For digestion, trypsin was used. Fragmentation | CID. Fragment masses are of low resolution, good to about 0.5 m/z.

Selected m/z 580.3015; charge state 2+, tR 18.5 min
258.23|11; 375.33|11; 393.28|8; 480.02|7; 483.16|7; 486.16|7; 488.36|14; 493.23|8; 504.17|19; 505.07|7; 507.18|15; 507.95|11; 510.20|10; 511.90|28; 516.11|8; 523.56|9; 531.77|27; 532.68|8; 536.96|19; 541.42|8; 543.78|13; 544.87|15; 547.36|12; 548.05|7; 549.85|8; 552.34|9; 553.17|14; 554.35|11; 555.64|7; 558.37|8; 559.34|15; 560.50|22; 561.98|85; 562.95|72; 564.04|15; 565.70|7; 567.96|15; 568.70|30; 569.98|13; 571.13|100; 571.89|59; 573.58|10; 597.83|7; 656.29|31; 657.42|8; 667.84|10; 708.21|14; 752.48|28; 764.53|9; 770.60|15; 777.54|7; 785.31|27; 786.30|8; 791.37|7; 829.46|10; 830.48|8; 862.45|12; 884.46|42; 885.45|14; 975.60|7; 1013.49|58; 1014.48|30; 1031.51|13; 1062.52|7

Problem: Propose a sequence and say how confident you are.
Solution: PSISRDEVEK
Posterior probability: 0.99

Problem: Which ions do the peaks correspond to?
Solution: 375.33 -> y3; 393.28 -> b7²⁺; 486.16 -> y4-H2O; 488.36 -> y8²⁺; 504.17 -> y4; 505.07 -> y4+i; 531.77 -> y9²⁺; 541.42 -> b5; 571.13 -> parent-H2O²⁺; 656.29 -> b6; 657.42 -> b6+i; 785.31 -> b7; 786.30 -> b7+i; 862.45 -> y7; 884.46 -> b8; 885.45 -> b8+i; 975.60 -> y8; 1013.49 -> b9; 1014.48 -> b9+i; 1062.52 -> y9

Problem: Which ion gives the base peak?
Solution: Peak at m/z 571.13, assigned parent-H2O²⁺: the whole peptide after loss of water.

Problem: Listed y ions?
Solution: y3, y4, y7, y8 and y9.